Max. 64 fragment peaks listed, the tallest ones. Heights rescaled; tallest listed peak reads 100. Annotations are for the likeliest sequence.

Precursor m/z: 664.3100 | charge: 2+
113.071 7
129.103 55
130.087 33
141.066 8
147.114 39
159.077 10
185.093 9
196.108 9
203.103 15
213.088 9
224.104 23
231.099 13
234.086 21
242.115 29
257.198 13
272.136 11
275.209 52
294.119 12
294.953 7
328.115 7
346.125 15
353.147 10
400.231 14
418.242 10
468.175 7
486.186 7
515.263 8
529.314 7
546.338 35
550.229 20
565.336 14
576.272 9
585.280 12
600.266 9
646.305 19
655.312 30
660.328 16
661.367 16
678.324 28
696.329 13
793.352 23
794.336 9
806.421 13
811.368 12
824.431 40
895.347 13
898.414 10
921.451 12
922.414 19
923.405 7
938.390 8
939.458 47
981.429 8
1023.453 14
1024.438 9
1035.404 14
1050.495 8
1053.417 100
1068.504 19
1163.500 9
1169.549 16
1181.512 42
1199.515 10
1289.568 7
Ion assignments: y1 = 147.114 | y2 = 275.209 | y4 = 546.338 | y5 = 661.367 | y6 = 824.431 | y7 = 939.458 | y8 = 1068.504 | y9 = 1169.549 | y9++ = 585.280 | b2 = 159.077 | b8 = 938.390 | b9 = 1053.417 | b10 = 1181.512 | y1-H2O = 129.103 | y1-NH3 = 130.087 | y2-H2O = 257.198 | y4-NH3 = 529.314 | y6-H2O = 806.421 | y7-H2O = 921.451 | y8-H2O = 1050.495 | y9-H2O++ = 576.272 | b2-H2O = 141.066 | b3-H2O = 242.115 | b5-H2O = 486.186 | b9-H2O = 1035.404 | b10-H2O = 1163.500 | precursor-H2O++ = 655.312 | internal TT-H2O = 185.093 | internal TT = 203.103 | internal TE-H2O = 213.088 | internal TE = 231.099 | internal DR = 272.136 | internal TED-H2O = 328.115 | internal TED = 346.125 | internal RDK = 400.231 | internal DRDK = 515.263 | internal DYDR = 550.229
Match: GTTEDYDRDKK
Conf.: confident, 99%
Mods: none
Molecular formula: C54H86N16O23
Precursor mass error: +0.2 ppm
Explained intensity: 70%
Bond coverage: 9 of 10
Protein: 72 kDa type IV collagenase (MMP2, P08253)
Position in protein: 318-328
Taxon: Homo sapiens
Precursor neutral mass: 1326.605 Da
Stretches of unproven order: G1-T2

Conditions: The analysed material came from Homo sapiens. Fragmentation was done with HCD.